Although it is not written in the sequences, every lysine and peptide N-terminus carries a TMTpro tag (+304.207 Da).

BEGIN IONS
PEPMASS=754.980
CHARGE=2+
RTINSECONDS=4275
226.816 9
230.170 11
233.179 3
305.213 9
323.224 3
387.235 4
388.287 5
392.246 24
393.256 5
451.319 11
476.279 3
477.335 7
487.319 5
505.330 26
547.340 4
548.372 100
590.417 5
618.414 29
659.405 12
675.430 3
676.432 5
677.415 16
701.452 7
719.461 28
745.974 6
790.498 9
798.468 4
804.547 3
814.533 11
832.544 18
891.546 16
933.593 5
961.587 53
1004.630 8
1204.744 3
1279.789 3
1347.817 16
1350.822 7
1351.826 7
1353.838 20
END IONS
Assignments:
305.213  tag ion
387.235  y4-NH3++
392.246  b1
451.319  y1
477.335  a2
487.319  b2-H2O
505.330  b2
548.372  y2
590.417  a3
618.414  b3
659.405  y3-H2O
677.415  y3
701.452  b4-H2O
719.461  b4
745.974  parent-H2O++
790.498  y4
804.547  a5
814.533  b5-H2O
832.544  b5
891.546  y5
933.593  a6
961.587  b6
1004.630  y6
Putative peptide: SIITLEPK (99%)
Monoisotopic mass: 1507.9471 Da; Matched intensity: 79%; Bond coverage: 7 of 7; Protein match: Protease (Bd1077, Q6MNZ5); Position in protein: 454-461; Protein's organism: Bdellovibrio bacteriovorus; Observed mass: 1507.945 Da

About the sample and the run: The sample was taken from Bdellovibrio bacteriovorus HD100. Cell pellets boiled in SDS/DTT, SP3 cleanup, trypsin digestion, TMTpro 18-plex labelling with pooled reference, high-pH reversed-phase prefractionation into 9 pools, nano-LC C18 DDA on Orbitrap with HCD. The digesting enzyme was trypsin. Instrument for these spectra: Orbitrap Fusion Lumos.